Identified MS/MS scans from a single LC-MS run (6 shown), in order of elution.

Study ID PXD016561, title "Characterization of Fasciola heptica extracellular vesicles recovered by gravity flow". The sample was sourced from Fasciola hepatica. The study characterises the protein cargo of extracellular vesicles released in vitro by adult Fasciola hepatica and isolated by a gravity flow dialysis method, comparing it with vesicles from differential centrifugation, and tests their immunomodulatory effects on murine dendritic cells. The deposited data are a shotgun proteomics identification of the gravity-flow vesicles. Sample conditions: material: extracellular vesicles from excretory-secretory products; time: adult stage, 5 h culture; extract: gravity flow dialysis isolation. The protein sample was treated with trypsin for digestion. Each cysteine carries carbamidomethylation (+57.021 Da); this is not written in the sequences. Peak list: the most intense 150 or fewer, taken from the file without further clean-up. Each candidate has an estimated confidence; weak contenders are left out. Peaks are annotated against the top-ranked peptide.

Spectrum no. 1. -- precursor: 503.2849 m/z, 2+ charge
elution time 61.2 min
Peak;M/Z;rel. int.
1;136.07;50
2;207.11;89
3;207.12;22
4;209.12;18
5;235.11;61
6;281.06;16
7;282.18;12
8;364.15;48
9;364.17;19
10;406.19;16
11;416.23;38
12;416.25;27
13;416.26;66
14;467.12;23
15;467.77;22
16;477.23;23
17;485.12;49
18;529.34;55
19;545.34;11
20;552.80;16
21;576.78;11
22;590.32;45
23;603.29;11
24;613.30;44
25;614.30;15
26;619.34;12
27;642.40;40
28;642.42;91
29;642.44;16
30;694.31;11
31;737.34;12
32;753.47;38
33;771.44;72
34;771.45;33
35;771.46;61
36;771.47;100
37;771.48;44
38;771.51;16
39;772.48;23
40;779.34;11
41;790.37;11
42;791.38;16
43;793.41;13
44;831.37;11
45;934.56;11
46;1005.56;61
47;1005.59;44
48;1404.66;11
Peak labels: y4 at 416.25, y5 +L at 529.34, y6 +L at 642.42, y7 +E at 771.46, y8++ +Y at 467.77, b2 +AY at 235.11, b3 +E at 364.15, b4 +L at 477.23, b5 +L at 590.32, a2 at 207.11, p at 1005.56, LPA internal at 282.18, imm. Y at 136.07
Top hit: AYELLPATK, 99%
PTMs: none; Elemental formula: C47H76N10O14; Source protein: Trematode PH-like domain-containing protein (D915_007210, A0A4E0R2C4); Protein positions: 36-44; Protein's organism: Fasciola hepatica

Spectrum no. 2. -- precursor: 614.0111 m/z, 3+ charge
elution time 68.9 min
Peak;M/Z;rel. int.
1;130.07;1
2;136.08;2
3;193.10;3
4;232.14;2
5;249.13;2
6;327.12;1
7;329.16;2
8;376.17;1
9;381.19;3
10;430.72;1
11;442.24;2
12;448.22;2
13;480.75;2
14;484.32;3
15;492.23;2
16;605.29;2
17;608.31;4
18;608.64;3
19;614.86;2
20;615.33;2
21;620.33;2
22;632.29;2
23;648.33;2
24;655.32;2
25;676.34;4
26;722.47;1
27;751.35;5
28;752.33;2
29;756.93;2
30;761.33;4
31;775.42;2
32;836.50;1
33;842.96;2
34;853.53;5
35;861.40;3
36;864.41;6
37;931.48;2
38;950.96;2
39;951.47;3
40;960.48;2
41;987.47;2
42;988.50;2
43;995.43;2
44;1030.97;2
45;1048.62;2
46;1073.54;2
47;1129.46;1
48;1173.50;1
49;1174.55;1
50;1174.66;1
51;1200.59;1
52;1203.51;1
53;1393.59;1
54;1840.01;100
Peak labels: y4 at 484.32, y7 +NVR at 853.53, b3 +RGD at 329.16, b4 +L at 442.24, b6 +YA at 676.34, b7 +V at 775.42, b11 at 1200.59, y6-NH3 at 722.47, y7-NH3 at 836.50, p at 1840.01, imm. Y at 136.08
Top hit: RGDLYAVPDNVRPVLR, 90%
PTMs: none; Elemental formula: C81H134N26O23; Source protein: Myoferlin (D915_000973, A0A4E0RXP6); Protein positions: 776-791; Protein's organism: Fasciola hepatica

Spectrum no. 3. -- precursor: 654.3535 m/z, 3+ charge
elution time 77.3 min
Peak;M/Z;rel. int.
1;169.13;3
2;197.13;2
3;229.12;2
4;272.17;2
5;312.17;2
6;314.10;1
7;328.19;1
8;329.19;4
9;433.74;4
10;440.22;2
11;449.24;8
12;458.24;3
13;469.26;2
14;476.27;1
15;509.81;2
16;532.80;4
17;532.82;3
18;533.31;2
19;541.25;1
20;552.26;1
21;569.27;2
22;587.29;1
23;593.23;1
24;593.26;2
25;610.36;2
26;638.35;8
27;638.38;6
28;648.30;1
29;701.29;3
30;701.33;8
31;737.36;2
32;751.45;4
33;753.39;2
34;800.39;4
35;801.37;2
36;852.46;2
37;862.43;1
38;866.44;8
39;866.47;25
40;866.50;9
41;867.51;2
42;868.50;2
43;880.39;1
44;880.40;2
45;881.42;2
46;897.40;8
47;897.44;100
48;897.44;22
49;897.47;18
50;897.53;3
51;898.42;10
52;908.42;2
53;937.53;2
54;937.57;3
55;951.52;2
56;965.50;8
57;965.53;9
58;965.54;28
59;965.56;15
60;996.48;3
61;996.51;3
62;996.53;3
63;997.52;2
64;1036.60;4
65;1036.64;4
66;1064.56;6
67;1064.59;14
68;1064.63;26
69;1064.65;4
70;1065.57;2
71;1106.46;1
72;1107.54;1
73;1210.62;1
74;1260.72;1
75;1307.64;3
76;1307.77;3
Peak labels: y3 +PGR at 329.19, y4 +E at 458.24, y5 +E at 587.29, y6 +N at 701.33, y7 +V at 800.39, y8 +P at 897.44, y9 +V at 996.51, y11 +DV at 1210.62, b6 at 638.35, b7 +L at 751.45, b8 +D at 866.47, b8++ at 433.74, b9 +V at 965.54, b10 +V at 1064.63, b12 +PV at 1260.72, y3-NH3 at 312.17, y4-H2O at 440.22, y5-H2O at 569.27, y8-NH3 at 880.40, y9 isotope at 997.52
Top hit: IRDGPVLDVVPVNEEPGR, 99%
PTMs: none; Elemental formula: C85H141N25O28

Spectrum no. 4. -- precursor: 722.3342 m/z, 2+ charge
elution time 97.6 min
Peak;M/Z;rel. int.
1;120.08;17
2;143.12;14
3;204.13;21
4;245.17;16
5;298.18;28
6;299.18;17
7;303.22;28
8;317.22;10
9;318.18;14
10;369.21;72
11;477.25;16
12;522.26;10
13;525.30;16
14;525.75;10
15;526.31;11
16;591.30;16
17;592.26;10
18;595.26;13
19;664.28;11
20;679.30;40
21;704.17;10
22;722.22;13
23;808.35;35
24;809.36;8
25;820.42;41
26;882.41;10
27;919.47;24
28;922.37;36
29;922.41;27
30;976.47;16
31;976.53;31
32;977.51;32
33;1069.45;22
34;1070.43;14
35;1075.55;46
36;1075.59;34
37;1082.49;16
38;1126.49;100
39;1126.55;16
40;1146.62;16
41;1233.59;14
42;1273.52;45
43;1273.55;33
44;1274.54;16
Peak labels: y2 +GK at 204.13, y3 +I at 317.22, y4 +C at 477.25, y6 +SD at 679.30, y7 +E at 808.35, y8 +N at 922.41, y9 +F at 1069.45, y10 +G at 1126.49, y11 +F at 1273.55, b3 +GIF at 318.18, a2 at 143.12, imm. F at 120.08
Top hit: GIFGFNESDCIGK, 99%
PTMs: only the fixed ones; Elemental formula: C63H94N16O21S; Source protein: Tryptophan--tRNA ligase, cytoplasmic (D915_002214, A0A4E0RY05); Protein positions: 202-214; Protein's organism: Fasciola hepatica

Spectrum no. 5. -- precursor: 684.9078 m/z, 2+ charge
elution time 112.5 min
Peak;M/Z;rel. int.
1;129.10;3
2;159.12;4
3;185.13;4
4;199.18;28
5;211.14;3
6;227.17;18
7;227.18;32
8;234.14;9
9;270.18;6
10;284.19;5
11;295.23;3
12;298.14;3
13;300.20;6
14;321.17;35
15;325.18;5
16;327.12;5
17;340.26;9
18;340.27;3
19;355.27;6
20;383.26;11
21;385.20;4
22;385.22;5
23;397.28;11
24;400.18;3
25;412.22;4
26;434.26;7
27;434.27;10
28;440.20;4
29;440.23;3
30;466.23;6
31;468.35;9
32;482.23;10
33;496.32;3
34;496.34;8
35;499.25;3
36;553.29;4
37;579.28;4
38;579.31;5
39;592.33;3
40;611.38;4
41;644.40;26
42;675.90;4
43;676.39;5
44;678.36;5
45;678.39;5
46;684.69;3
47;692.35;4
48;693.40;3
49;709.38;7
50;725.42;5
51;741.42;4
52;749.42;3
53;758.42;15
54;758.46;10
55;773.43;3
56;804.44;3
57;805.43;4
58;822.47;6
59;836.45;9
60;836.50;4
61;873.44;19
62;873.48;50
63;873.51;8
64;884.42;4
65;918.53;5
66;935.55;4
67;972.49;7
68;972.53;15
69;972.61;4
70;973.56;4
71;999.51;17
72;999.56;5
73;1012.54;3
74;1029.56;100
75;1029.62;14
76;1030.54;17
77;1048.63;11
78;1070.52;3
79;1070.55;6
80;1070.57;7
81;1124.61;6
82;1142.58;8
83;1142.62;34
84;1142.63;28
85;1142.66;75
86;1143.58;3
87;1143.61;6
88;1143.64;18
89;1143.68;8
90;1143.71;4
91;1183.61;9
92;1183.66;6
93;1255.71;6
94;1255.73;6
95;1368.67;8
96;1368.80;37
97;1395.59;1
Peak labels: y2 +SK at 234.14, y3 +S at 321.17, y4 +I at 434.26, y6 +PL at 644.40, y7 +N at 758.42, y8 +D at 873.48, y9 +V at 972.53, y10 +G at 1029.56, y11 +L at 1142.63, y12 +L at 1255.73, b2 +LL at 227.18, b3 +L at 340.26, b4 +G at 397.28, b5 +V at 496.34, b6 +D at 611.38, b7 +N at 725.42, b8 +P at 822.47, b9 +L at 935.55, b10 +I at 1048.63, y1-H2O at 129.10, y7-NH3 at 741.42, y10-NH3 at 1012.54, y11-H2O at 1124.61, b8-H2O at 804.44, b8-NH3 at 805.43, b9-NH3 at 918.53, a2 at 199.18, a5 at 468.35, p-H2O++ at 675.90, p-NH3++ at 676.39, p at 1368.80, PL internal at 211.14, LLG internal at 284.19, LLGV internal at 383.26
Top hit: LLLGVDNPLISSK, 99%
PTMs: none; Elemental formula: C62H109N15O19; Source protein: Aspartate aminotransferase (D915_008000, A0A4E0RKR3); Protein positions: 85-97; Protein's organism: Fasciola hepatica

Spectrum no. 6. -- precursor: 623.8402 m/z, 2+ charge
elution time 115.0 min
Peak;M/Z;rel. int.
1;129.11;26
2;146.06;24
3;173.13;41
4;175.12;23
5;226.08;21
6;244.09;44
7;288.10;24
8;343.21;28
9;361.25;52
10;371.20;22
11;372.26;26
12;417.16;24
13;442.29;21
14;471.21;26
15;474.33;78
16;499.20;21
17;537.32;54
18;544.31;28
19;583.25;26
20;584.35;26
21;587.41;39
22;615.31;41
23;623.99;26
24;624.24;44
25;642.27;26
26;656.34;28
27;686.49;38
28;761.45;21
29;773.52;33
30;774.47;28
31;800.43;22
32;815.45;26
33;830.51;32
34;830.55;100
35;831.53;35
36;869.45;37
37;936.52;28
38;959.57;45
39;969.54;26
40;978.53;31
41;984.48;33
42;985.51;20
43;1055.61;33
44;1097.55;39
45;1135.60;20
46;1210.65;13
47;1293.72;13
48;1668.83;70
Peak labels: y3 +TLK at 361.25, y4 +I at 474.33, y5 +L at 587.41, y6 +V at 686.49, y7 +S at 773.52, y8 +G at 830.55, y9 +E at 959.57, y10++ +N at 537.32, b2 +(ac)-MN at 288.10, y10-H2O at 1055.61, b6-H2O at 642.27
Top hit: (ac)-MNEGSVLITLK, 99%
PTMs: acetylation on the N-terminus; Elemental formula: C54H95N13O18S; Source protein: UBA domain-containing protein (D915_000291, A0A4E0S0F0); Protein positions: 1-11; Protein's organism: Fasciola hepatica
Looks chimeric with: TVELDTLLDGICVQHR (3+), giving y1 at 175.12, y7 at 869.45, y8 at 984.48, y9 at 1097.55, y10 at 1210.65